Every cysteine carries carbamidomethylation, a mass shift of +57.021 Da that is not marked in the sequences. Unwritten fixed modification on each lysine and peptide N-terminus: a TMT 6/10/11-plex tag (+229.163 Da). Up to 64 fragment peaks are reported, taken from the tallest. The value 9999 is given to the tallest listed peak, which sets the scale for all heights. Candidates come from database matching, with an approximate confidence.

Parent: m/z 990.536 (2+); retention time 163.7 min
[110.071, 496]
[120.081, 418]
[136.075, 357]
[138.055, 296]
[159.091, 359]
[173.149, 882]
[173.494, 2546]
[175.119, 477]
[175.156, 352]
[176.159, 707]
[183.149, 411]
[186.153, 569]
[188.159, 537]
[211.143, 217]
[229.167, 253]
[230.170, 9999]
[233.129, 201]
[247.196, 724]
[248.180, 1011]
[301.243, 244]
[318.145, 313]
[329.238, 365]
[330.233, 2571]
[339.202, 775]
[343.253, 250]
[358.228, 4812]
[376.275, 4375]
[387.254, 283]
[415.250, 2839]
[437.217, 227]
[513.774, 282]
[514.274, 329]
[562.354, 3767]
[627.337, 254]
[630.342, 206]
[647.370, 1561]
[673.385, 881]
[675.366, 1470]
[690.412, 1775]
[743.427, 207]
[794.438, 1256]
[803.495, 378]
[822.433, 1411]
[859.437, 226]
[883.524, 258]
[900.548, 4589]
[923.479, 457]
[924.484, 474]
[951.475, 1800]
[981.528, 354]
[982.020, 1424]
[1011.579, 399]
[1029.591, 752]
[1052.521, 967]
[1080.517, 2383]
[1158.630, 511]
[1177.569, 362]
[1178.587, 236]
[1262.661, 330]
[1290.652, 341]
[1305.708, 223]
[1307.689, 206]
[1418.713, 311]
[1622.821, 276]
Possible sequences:
- QGPYFEEPLQWK (99%)
Modified residues: only the fixed ones; Molecular formula: C89[13C]8H140N18[15N]2O24; Monoisotopic mass: 1979.0558 Da; Intensity explained: 82%; Bonds covered: 10 of 11; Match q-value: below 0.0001; Protein: Myomesin-3 (MYOM3, A0A4X1VZ22); Location: 1278-1289; Protein's organism: Sus scrofa; Measured neutral mass: 1979.057 Da
Interpreted peaks: 120.081 is Imm-F, 136.075 is Imm-Y, 159.091 is Imm-W, 183.149 is int. PL-28, 211.143 is int. PL, 230.170 is cleaved tag, 318.145 is int. GPY, 330.233 is a1, 339.202 is int. PLQ, 358.228 is b1, 376.275 is y1, 387.254 is a2, 415.250 is b2, 562.354 is y2, 647.370 is a4, 673.385 is y3-17, 675.366 is b4, 690.412 is y3, 794.438 is a5, 803.495 is y4, 822.433 is b5, 883.524 is y5-17, 900.548 is y5, 923.479 is a6, 924.484 is a6 13C, 951.475 is b6, 981.528 is p-18^2, 982.020 is p-17^2, 1011.579 is y6-18, 1029.591 is y6, 1052.521 is a7, 1080.517 is b7, 1158.630 is y7, 1177.569 is b8, 1262.661 is a9, 1290.652 is b9, 1305.708 is y8, 1418.713 is b10

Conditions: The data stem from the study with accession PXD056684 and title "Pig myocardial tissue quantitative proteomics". Sampled organism(s): Sus scrofa domesticus. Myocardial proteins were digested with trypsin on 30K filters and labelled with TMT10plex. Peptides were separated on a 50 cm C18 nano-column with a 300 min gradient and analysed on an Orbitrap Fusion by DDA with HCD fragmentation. Recorded for this sample: strain: Large White; material: myocardial tissue. Proteolytic enzyme: trypsin. How were the spectra acquired? On Orbitrap Fusion, using HCD.